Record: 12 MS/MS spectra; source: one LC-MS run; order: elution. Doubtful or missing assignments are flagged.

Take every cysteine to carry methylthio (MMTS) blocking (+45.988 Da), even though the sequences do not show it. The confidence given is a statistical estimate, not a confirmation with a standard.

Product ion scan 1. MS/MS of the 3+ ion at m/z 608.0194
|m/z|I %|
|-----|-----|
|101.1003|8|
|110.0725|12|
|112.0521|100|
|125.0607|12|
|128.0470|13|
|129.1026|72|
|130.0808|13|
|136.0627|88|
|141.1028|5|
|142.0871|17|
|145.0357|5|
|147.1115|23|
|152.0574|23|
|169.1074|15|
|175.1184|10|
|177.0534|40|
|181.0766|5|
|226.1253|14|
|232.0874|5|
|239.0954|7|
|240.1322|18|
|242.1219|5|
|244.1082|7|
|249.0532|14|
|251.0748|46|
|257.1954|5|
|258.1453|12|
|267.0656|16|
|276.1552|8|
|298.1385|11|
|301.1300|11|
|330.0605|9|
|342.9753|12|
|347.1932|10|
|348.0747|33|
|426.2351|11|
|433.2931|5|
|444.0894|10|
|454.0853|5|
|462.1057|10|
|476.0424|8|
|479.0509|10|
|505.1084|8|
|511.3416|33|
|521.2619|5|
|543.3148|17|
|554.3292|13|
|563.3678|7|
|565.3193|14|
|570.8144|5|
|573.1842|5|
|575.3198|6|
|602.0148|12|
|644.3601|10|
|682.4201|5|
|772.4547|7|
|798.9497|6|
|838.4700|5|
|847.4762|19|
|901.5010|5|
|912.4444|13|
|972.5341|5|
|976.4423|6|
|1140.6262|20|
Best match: KPAEKKPAAEKTPVAEK [almost certain]
Precursor error: +0.2 ppm | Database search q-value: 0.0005
Explained peaks: 129.1026 y1-H2O; 147.1115 y1; 258.1453 y2-H2O; 276.1552 y2; 347.1932 y3; 426.2351 b4; 543.3148 y5; 554.3292 b5; 565.3193 y16+++; 570.8144 y11++; 602.0148 precursor-H2O+++; 644.3601 y6; 682.4201 b6; 772.4547 y7; 798.9497 y15++; 838.4700 b16++; 847.4762 y16++; 901.5010 y8; 972.5341 y9; 1140.6262 y11

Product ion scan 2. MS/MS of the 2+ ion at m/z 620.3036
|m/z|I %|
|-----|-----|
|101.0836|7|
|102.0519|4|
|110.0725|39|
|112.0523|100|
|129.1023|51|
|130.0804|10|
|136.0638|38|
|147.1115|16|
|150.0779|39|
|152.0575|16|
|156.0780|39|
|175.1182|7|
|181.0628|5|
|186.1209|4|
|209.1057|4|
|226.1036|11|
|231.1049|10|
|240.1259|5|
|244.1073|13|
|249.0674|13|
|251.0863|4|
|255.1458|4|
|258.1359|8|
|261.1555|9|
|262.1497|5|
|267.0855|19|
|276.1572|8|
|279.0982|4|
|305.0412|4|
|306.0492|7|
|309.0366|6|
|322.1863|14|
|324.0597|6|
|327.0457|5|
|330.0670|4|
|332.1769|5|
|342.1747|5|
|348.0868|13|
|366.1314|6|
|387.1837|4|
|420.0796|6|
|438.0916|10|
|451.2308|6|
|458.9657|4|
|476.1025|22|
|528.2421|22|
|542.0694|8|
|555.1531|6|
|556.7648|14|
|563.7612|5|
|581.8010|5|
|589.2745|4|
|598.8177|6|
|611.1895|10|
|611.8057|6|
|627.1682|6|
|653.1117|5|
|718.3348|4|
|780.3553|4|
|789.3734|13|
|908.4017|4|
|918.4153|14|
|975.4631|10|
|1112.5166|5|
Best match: LAHEAEEQANK [almost certain]
Precursor error: +2.8 ppm | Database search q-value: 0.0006
Explained peaks: 110.0725 imm. H; 129.1023 y1-H2O; 147.1115 y1; 261.1555 y2; 322.1863 b3; 451.2308 b4; 528.2421 y9++; 563.7612 y10++; 718.3348 y6; 780.3553 b7; 789.3734 y7; 908.4017 b8; 918.4153 y8

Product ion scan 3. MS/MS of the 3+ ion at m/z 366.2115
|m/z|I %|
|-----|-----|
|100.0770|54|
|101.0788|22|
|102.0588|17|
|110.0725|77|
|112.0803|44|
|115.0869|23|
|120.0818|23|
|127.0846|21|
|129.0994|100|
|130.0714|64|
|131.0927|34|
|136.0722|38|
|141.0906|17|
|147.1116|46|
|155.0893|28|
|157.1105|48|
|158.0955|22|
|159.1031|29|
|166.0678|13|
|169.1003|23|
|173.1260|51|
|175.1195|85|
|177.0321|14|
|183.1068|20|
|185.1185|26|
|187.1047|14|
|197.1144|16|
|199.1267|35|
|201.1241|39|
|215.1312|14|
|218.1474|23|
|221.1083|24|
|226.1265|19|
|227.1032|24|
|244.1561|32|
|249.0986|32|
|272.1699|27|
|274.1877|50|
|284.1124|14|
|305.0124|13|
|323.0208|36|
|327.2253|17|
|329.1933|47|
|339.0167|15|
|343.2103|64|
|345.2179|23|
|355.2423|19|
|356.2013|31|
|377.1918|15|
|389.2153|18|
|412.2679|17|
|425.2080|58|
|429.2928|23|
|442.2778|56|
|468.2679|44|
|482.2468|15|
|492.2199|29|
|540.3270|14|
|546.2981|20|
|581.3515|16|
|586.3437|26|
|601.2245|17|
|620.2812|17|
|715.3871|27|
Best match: RVVGQDPAVR [highly likely]
Precursor error: -2.0 ppm | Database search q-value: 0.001
Explained peaks: 158.0955 y1-NH3; 175.1195 y1; 274.1877 y2; 355.2423 b3; 412.2679 b4; 442.2778 y4; 540.3270 b5

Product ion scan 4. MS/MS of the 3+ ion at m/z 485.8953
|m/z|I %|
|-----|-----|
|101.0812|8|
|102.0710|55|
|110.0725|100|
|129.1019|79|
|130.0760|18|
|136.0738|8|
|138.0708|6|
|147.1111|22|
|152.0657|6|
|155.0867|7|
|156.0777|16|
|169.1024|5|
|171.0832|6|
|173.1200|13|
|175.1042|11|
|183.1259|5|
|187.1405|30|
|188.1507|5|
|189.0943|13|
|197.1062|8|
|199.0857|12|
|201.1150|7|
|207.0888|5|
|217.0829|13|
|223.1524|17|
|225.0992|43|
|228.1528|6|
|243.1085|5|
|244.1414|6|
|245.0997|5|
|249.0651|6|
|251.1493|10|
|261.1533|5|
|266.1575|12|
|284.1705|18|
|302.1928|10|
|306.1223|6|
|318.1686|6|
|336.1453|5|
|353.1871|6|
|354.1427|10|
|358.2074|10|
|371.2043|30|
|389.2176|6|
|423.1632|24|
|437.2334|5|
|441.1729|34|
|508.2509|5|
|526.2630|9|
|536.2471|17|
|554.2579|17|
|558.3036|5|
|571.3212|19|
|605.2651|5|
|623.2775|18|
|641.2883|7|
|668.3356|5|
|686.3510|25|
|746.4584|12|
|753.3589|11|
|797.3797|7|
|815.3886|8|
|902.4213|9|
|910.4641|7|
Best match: HSESLSEDSISHK [almost certain]
Precursor error: +0.2 ppm | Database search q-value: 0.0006
Explained peaks: 110.0725 imm. H; 129.1019 y1-H2O; 147.1111 y1; 197.1062 a2; 207.0888 b2-H2O; 217.0829 int(SE); 225.0992 b2; 284.1705 y2; 353.1871 y3-H2O; 354.1427 b3; 371.2043 y3; 423.1632 b4-H2O; 441.1729 b4; 508.2509 y9++; 526.2630 a5; 536.2471 b5-H2O; 554.2579 b5; 571.3212 y5; 623.2775 b6-H2O; 641.2883 b6; 668.3356 y6-H2O; 686.3510 y6; 797.3797 y7-H2O; 815.3886 y7; 902.4213 y8

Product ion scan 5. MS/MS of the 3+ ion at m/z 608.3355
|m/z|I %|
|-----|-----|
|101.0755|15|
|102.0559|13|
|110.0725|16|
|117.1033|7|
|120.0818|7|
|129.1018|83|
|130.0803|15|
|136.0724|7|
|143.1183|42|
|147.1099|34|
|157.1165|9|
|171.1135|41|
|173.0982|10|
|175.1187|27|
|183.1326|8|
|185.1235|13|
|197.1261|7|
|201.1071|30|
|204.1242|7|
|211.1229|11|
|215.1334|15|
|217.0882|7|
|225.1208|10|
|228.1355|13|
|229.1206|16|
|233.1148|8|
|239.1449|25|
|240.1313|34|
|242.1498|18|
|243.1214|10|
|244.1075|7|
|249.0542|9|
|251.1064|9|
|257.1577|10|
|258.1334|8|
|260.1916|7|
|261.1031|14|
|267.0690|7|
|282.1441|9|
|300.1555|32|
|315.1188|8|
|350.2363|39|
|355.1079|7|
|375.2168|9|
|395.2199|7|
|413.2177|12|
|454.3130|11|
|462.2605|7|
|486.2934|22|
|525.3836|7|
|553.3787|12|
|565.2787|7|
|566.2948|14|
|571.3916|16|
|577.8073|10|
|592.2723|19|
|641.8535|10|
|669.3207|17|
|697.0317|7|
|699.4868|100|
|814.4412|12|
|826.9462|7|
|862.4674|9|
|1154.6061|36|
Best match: VAEIQKPGEEQKPLEK [highly likely]
Precursor error: +0.6 ppm | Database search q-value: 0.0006
Explained peaks: 102.0559 imm. E; 129.1018 y1-H2O; 143.1183 a2; 171.1135 b2; 282.1441 b3-H2O; 300.1555 b3; 375.2168 b7-NH3++; 486.2934 y4; 577.8073 y10++; 641.8535 y11++; 669.3207 int(PGEEQK); 826.9462 y14++; 862.4674 y15++; 1154.6061 y10

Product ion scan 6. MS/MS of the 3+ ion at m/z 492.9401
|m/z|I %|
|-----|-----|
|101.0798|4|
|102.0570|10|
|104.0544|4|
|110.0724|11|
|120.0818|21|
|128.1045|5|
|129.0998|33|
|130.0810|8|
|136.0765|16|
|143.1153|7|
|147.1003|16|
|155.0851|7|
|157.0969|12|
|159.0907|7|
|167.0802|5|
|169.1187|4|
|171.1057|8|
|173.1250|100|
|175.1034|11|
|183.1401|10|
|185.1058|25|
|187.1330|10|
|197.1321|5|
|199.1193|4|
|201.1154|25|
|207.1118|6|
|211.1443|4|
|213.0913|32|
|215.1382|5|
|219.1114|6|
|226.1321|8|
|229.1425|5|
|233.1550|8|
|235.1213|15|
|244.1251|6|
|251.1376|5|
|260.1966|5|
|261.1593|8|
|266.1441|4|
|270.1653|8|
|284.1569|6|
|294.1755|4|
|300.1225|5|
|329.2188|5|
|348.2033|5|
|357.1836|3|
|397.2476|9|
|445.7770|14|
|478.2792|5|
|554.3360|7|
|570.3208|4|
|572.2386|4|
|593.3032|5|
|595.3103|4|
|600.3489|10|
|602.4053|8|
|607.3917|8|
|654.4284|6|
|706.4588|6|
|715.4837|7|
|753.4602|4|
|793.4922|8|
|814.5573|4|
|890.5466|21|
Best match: SLSSPDPSVLPHLK [highly likely]
Precursor error: +0.1 ppm | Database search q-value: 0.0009
Explained peaks: 110.0724 imm. H; 260.1966 y2; 397.2476 y7++; 445.7770 y8++; 607.3917 y5; 706.4588 y6; 793.4922 y7; 890.5466 y8

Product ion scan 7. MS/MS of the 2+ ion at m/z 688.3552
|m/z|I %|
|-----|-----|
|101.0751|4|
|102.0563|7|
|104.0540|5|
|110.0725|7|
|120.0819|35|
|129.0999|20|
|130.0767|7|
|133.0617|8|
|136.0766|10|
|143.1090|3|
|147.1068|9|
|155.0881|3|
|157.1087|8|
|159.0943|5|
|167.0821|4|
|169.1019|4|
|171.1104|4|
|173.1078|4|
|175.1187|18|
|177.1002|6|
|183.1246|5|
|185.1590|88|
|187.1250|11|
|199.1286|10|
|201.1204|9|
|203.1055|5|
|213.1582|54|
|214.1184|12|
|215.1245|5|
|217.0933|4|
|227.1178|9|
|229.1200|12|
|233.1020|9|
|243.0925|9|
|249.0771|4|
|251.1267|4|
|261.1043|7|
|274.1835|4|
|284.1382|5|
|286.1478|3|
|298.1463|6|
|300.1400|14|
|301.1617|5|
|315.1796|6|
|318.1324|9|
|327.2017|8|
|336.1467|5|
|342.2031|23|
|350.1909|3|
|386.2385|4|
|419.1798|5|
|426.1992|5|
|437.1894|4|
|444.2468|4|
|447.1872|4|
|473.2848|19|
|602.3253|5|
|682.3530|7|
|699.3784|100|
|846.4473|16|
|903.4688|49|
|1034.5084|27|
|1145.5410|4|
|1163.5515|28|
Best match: LVEMGFPEAQVR [almost certain]
Precursor error: -0.5 ppm | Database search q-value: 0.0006
Explained peaks: 102.0563 imm. E; 104.0540 imm. M; 120.0819 imm. F; 157.1087 y1-H2O; 175.1187 y1; 213.1582 b2; 229.1200 int(VE); 342.2031 b3; 350.1909 y6++; 426.1992 int(PEAQ); 473.2848 y4; 602.3253 y5; 682.3530 y6-NH3; 699.3784 y6; 846.4473 y7; 903.4688 y8; 1034.5084 y9; 1145.5410 y10-H2O; 1163.5515 y10

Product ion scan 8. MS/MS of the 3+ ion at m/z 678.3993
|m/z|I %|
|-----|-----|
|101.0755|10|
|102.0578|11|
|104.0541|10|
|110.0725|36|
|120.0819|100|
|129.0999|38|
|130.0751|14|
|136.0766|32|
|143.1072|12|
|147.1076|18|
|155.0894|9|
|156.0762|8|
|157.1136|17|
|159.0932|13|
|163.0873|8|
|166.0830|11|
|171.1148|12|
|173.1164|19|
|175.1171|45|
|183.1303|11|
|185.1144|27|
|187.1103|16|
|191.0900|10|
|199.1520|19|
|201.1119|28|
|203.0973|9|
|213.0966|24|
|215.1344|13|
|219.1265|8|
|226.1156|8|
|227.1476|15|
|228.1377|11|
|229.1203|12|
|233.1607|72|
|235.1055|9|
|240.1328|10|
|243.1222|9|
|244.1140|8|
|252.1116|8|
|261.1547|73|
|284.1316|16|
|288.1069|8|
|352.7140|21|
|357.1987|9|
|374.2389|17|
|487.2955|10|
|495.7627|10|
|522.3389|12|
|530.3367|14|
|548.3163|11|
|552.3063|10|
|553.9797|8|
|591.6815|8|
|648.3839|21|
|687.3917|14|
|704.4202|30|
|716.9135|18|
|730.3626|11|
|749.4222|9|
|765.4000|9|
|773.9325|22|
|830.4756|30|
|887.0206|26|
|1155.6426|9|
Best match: LFILNHHDLLIPYLRR [almost certain]
Precursor error: +1.3 ppm | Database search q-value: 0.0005
Explained peaks: 110.0725 imm. H; 120.0819 imm. F; 136.0766 imm. Y; 175.1171 y1; 229.1203 int(DL); 352.7140 y5++; 374.2389 b3; 495.7627 b8++; 522.3389 y8++; 552.3063 b9++; 591.6815 y14+++; 648.3839 y10++; 687.3917 y5-NH3; 704.4202 y5; 716.9135 y11++; 773.9325 y12++; 830.4756 y13++; 887.0206 y14++

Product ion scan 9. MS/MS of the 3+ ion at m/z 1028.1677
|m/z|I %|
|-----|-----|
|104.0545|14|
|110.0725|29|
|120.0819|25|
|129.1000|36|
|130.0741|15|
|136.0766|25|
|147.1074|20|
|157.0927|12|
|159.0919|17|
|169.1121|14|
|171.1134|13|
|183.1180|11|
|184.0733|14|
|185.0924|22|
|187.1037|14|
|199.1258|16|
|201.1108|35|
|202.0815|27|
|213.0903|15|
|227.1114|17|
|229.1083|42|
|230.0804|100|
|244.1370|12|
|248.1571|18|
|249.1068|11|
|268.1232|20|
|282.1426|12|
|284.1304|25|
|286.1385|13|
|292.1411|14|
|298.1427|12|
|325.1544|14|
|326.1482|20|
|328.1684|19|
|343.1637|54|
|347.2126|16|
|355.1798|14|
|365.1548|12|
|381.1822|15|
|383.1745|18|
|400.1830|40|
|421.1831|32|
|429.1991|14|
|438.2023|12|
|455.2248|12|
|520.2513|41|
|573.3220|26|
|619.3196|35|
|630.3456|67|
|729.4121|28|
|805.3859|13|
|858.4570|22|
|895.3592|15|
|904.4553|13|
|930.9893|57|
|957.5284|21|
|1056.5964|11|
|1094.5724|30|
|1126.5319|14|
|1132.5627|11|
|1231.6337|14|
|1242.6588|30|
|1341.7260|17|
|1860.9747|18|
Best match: NDLGMSNYPMVPGHEVVGEVVEVGPEVTK [almost certain]
Precursor error: +0.8 ppm | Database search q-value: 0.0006
Explained peaks: 104.0545 imm. M; 110.0725 imm. H; 136.0766 imm. Y; 171.1134 int(LG); 202.0815 a2; 230.0804 b2; 248.1571 y2; 286.1385 int(DLG); 292.1411 int(PGH); 325.1544 b3-H2O; 328.1684 int(PMV); 343.1637 b3; 400.1830 b4; 421.1831 int(PGHE); 520.2513 int(PGHEV); 573.3220 y5; 619.3196 int(PGHEVV); 630.3456 y6; 729.4121 y7; 858.4570 y8; 895.3592 b8; 930.9893 y18++; 957.5284 y9; 1056.5964 y10; 1094.5724 y21++; 1242.6588 y12; 1341.7260 y13; 1860.9747 y18

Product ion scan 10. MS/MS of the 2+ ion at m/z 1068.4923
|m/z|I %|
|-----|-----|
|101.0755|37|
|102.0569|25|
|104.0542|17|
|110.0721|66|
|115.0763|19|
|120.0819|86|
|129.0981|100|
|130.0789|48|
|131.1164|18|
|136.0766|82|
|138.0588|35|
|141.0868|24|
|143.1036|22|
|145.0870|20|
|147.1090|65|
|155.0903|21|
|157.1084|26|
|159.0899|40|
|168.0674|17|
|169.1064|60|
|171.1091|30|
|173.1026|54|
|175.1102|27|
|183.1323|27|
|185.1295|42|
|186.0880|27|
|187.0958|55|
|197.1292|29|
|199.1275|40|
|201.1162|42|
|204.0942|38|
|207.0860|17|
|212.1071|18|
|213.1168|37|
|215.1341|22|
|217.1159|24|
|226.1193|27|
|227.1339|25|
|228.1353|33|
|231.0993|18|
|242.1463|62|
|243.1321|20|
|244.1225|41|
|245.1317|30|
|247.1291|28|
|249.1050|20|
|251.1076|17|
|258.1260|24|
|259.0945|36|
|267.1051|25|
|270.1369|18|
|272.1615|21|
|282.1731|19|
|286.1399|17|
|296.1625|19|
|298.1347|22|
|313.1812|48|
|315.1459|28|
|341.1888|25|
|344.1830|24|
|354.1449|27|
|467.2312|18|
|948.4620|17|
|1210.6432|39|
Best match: ATGQEYYDFLHEFMSAVK [about even]
Explained peaks: 104.0542 imm. M; 110.0721 imm. H; 120.0819 imm. F; 136.0766 imm. Y; 212.1071 b3-H2O; 948.4620 y8

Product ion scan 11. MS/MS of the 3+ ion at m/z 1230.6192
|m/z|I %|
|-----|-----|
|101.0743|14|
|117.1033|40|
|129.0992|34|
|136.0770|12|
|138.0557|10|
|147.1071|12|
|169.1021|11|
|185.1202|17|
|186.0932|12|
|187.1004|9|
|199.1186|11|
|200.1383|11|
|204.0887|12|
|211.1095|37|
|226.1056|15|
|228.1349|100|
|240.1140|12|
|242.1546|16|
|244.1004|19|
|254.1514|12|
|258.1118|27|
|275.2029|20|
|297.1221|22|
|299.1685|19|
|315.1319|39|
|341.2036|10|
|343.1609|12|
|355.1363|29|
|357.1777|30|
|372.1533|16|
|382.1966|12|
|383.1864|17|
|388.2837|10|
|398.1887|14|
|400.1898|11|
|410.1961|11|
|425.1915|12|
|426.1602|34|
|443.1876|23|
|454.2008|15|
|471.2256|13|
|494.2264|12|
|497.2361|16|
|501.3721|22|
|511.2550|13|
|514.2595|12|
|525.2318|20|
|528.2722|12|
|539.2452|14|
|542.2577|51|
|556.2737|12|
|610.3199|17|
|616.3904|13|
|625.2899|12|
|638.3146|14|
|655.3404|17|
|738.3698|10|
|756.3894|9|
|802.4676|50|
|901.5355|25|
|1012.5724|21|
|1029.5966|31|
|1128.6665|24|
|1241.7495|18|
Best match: VQENALTGTTTELDDASEANM(+15.99)QLLVQVGEDLLKK [highly likely]
Precursor error: +0.1 ppm | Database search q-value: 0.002
Explained peaks: 200.1383 a2; 211.1095 b2-NH3; 228.1349 b2; 297.1221 int(ENA-H2O); 315.1319 int(ENA); 357.1777 b3; 372.1533 int(QEN); 443.1876 int(QENA); 471.2256 b4; 501.3721 y4; 514.2595 a5; 525.2318 b5-NH3; 542.2577 b5; 638.3146 b6-NH3; 655.3404 b6; 756.3894 b7; 802.4676 y7; 901.5355 y8; 1012.5724 y9-NH3; 1029.5966 y9; 1128.6665 y10; 1241.7495 y11

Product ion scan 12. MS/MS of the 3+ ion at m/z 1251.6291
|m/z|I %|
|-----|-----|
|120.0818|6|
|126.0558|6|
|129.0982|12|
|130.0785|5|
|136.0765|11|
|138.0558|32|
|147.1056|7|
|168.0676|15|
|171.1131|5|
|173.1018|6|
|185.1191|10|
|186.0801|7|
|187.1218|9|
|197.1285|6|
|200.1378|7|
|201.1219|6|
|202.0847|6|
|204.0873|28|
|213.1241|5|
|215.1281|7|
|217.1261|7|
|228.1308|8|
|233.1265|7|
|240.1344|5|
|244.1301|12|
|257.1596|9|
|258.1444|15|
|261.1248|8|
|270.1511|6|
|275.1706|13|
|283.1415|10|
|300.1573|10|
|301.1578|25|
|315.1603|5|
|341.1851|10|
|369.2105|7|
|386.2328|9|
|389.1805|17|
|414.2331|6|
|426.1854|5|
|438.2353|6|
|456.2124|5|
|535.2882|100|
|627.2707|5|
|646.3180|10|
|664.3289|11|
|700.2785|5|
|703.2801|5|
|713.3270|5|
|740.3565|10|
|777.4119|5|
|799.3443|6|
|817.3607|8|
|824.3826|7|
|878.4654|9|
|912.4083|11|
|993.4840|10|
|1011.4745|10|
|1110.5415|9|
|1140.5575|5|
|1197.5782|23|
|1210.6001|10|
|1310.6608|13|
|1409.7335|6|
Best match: VSNLGCTILSLSVPDKDGNLGDVVLGFDTLEPYQK [highly likely]
Precursor error: -0.9 ppm | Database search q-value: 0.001
Explained peaks: 120.0818 imm. F; 136.0765 imm. Y; 171.1131 int(LG); 197.1285 int(VP); 201.1219 int(LS); 233.1265 int(PY-CO); 244.1301 int(DK); 257.1596 y2-H2O; 258.1444 y2-NH3; 261.1248 int(PY); 275.1706 y2; 283.1415 b3-H2O; 389.1805 int(PYQ); 414.2331 b4; 438.2353 y3; 535.2882 y4; 627.2707 int(PDKDGN); 646.3180 y5-H2O; 664.3289 y5; 777.4119 y6; 817.3607 b8-NH3; 878.4654 y7; 993.4840 y8; 1140.5575 y9; 1197.5782 y10; 1210.6001 y22++; 1310.6608 y11; 1409.7335 y12

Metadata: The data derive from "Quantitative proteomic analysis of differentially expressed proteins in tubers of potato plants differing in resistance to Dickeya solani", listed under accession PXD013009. Origin (species): Solanum tuberosum. Recorded for this sample: material: tuber tissue. The peptides result from digestion with trypsin. The mass spectrometer used for acquisition was Q Exactive.